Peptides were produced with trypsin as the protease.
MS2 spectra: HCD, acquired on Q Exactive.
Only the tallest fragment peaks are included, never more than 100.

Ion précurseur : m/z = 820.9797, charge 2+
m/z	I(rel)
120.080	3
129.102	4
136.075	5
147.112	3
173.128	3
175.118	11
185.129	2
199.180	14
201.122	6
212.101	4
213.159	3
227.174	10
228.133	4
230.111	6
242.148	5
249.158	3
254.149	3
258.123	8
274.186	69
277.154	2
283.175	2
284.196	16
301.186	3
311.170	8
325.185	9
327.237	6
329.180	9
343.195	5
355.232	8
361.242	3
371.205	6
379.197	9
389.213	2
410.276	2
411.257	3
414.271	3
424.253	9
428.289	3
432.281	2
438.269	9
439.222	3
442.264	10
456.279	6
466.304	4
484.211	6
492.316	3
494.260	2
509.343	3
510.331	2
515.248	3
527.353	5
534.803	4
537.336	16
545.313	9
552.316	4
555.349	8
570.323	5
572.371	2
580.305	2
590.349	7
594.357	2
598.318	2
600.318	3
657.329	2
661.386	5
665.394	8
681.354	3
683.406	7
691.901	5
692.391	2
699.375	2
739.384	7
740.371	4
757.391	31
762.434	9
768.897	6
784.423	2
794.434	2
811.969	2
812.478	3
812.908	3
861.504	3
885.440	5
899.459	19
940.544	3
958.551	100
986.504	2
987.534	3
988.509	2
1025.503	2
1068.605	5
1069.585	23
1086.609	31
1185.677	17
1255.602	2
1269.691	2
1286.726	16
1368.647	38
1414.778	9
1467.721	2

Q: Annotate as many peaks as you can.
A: 147.112 is y1 +K; 361.242 is y3 +TL; 432.281 is y4 +A; 590.349 is y6 +GT; 661.386 is y7 +A; 762.434 is y8 +T; 861.504 is y9 +V; 958.551 is y10 +P; 1086.609 is y11 +Q; 1185.677 is y12 +V; 1286.726 is y13 +T; 1414.778 is y15 +GA; 227.174 is b2 +LL; 284.196 is b3 +G; 355.232 is b4 +A; 456.279 is b5 +T; 555.349 is b6 +V; 683.406 is b7 +Q; 129.102 is y1-H2O; 414.271 is y4-H2O; 940.544 is y10-H2O; 1068.605 is y11-H2O; 1069.585 is y11-NH3; 534.803 is y11-H2O^2; 1269.691 is y13-NH3; 699.375 is y15-NH3^2; 438.269 is b5-H2O; 537.336 is b6-H2O; 665.394 is b7-H2O; 199.180 is a2; 327.237 is a4; 527.353 is a6; 811.969 is p-H2O^2; 173.128 is internal TV-CO; 201.122 is internal TV; 212.101 is internal GAT-H2O; 228.133 is internal VQ; 230.111 is internal GAT; 242.148 is internal LGA; 311.170 is internal TVQ-H2O; 325.185 is internal VQP; 329.180 is internal TVQ; 343.195 is internal LGAT; 424.253 is internal VQPV; 812.478 is p-H2O^2 isotope

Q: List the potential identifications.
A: LLGATVQPVTAGTATLK
Confidence in the match: 0.99

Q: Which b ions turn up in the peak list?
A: b2, b3, b4, b5, b6 and b7.

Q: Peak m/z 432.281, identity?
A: m/z 432.281: y4, the last 4 residues (ATLK), charge 1+.

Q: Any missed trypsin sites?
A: There are none.